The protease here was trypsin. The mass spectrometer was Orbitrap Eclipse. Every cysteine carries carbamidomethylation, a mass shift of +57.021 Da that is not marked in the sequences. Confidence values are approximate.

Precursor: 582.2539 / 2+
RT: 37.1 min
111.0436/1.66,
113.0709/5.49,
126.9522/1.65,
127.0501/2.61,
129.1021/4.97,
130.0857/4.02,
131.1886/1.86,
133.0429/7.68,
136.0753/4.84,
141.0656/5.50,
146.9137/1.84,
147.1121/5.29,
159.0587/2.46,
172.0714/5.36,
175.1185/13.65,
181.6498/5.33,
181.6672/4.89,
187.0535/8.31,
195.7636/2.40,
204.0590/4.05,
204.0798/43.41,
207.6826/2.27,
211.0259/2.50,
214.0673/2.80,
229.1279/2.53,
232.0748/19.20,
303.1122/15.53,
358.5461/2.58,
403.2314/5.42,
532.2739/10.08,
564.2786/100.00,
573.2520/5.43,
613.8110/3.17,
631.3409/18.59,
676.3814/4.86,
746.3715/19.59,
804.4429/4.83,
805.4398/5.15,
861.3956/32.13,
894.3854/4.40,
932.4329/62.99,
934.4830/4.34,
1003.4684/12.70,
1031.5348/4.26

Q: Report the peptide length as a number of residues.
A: It contains 10 residues.

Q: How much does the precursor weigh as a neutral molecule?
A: It is 1162.493 Da, since (m/z − 1.00728) × 2 gives that value.

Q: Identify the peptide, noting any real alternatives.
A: CAADDVEVER
ID confidence: 99%

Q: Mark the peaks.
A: 932.4329: y8, 204.0798: a2, 861.3956: y7, 746.3715: y6, 232.0748: b2, 631.3409: y5, 303.1122: b3, 175.1185: y1, 1003.4684: y9, 532.2739: y4, 133.0429: a1, 573.2520: p-H2O(2+), 403.2314: y3, 214.0673: b2-H2O

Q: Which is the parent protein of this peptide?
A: Uncharacterized zinc protease Rv2782c (Rv2782c, P9WHT5), residues 124 to 133.

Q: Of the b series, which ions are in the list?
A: b2 and b3.

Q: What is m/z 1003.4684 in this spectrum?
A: The peak at m/z 1003.4684 is y9: the last 9 residues (AADDVEVER), charge 1+.

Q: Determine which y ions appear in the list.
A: y1, y3, y4, y5, y6, y7, y8 and y9.